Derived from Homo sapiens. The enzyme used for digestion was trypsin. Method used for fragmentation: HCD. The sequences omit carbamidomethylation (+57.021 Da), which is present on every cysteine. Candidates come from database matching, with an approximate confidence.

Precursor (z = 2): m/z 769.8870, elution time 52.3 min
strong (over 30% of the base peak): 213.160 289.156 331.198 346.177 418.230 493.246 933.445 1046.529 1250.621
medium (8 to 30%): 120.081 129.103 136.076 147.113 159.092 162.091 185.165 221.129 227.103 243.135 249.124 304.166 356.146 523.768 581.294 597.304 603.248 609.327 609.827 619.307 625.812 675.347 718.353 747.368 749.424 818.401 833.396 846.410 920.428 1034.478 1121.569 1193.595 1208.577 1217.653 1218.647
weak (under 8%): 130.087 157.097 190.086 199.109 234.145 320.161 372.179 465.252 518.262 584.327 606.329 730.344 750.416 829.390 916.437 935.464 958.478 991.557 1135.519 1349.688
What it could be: {"[Acetyl]-FVGFISQHYSPSK": "99%"}
PTMs: acetylation on the N-terminus
Precursor mass error: +1.9 ppm
Intensity explained: 65%
Cleavages seen: 12 of 12
From protein: Raftlin-2 (RFTN2, Q52LD8)
Residues: 157-169
Species: Homo sapiens
Order taken from the database: none
Interpreted peaks: 147.113: y1 +K | 234.145: y2 +S | 331.198: y3 +P | 418.230: y4 +S | 581.294: y5 +Y | 718.353: y6 +H | 846.410: y7 +Q | 933.445: y8 +S | 1046.529: y9 +I | 523.768: y9^2 | 1193.595: y10 +F | 597.304: y10^2 | 1250.621: y11 +G | 625.812: y11^2 | 1349.688: y12 +V | 675.347: y12^2 | 190.086: b1 +[Acetyl]-F | 289.156: b2 +V | 346.177: b3 +G | 493.246: b4 +F | 606.329: b5 +I | 958.478: b8 +SQH | 1208.577: b10 +YS | 129.103: y1-H2O | 130.087: y1-NH3 | 829.390: y7-NH3 | 162.091: a1 | 465.252: a4 | 157.097: int(VG) | 304.166: int(VGF) | 120.081: imm F | 136.076: imm Y